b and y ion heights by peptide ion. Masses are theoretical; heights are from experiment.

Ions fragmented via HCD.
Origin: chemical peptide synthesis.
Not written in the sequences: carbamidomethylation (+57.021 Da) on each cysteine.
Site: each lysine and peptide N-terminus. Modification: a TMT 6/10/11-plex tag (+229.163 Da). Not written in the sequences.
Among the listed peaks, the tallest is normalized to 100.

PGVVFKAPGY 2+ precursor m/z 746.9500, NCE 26
336.155=10 y3
384.244=3 b2
483.313=16 b3
543.857=21 b6^2+
579.376=100 b7^2+
582.381=14 b4
627.902=5 b8^2+
656.413=15 b9^2+
729.450=8 b5
764.450=10 y5
911.519=24 y6
1010.587=21 y7
1109.656=4 y8
1157.745=10 b7

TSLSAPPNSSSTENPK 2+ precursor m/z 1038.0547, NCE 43
331.218=25 b1
376.276=25 y1
418.250=45 b2
473.328=100 y2
531.334=43 b3
587.371=15 y3
618.366=79 b4
689.403=34 b5
693.857=3 y11^2+
716.414=6 y4
786.456=4 b6
817.462=4 y5
904.494=4 y6
991.526=3 y7
1078.558=4 y8
1289.653=3 y10
1386.706=5 y11

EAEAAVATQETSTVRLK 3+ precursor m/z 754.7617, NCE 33
359.213=67 b1
372.768=8 y4^2+
376.276=53 y1
423.292=6 y5^2+
430.250=36 b2
466.808=9 y6^2+
489.360=36 y2
517.332=100 y7^2+
559.292=55 b3
581.853=9 y8^2+
630.330=40 b4
645.461=8 y3
645.883=15 y9^2+
696.406=36 y10^2+
701.367=94 b5
731.925=56 y11^2+
781.459=40 y12^2+
800.435=72 b6
816.978=29 y13^2+
845.577=6 y5
852.496=56 y14^2+
871.472=41 b7
887.463=23 b15^2+
917.018=24 y15^2+
932.609=8 y6
944.005=22 b16^2+
952.536=60 y16^2+
972.520=15 b8
1033.657=12 y7
1162.699=12 y8
1229.621=15 b10
1290.758=6 y9
1391.806=10 y10
1462.843=8 y11

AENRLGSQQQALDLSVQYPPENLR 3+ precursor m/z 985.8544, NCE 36
175.119=14 y1
288.203=3 y2
301.207=5 b1
314.674=1 y5^2+
350.701=3 b4^2+
363.201=10 y6^2+
402.246=13 y3
430.250=7 b2
479.269=3 b7^2+
531.289=2 y4
543.299=4 b8^2+
544.293=2 b3
607.328=8 b9^2+
628.341=15 y5
671.357=31 b10^2+
700.394=3 b4
706.876=27 b11^2+
725.394=68 y6
763.418=19 b12^2+
772.409=3 y13^2+
820.931=100 b13^2+
877.473=20 b14^2+
888.457=25 y7
920.989=29 b15^2+
957.531=3 b7
970.524=13 b16^2+
1016.516=24 y8
1034.553=26 b17^2+
1085.590=4 b8
1115.584=15 y9
1116.084=9 b18^2+
1202.616=26 y10
1213.649=4 b9
1263.657=6 y22^2+
1315.700=28 y11
1328.178=2 y23^2+
1341.707=3 b10
1391.222=4 b23^2+
1412.744=4 b11
1430.727=13 y12
1525.828=3 b12
1543.812=4 y13
1614.849=5 y14
1640.855=4 b13

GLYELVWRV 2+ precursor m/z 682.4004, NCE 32
274.187=12 y2
287.192=21 b1
400.276=25 b2
460.267=12 y3
559.335=8 y4
563.339=15 b3
623.861=94 b8^2+
672.419=47 y5
692.382=80 b4
801.462=16 y6
805.466=66 b5
904.534=100 b6
964.525=30 y7
1077.609=10 y8
1090.613=9 b7

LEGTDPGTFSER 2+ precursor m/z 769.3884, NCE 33
175.119=11 y1
343.254=8 b1
472.297=7 b2
529.318=2 b3
630.366=3 b4
745.393=71 b5
793.384=100 y7
899.467=2 b7
1000.515=3 b8
1066.480=3 y10
1195.523=4 y11
1363.658=3 b11

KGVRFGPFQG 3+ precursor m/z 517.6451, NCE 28
204.098=32 y2
294.218=21 b1^2+
372.263=11 b3^2+
523.847=5 b5^2+
552.358=11 b6^2+
600.885=5 b7^2+
674.419=100 b8^2+
964.500=5 y9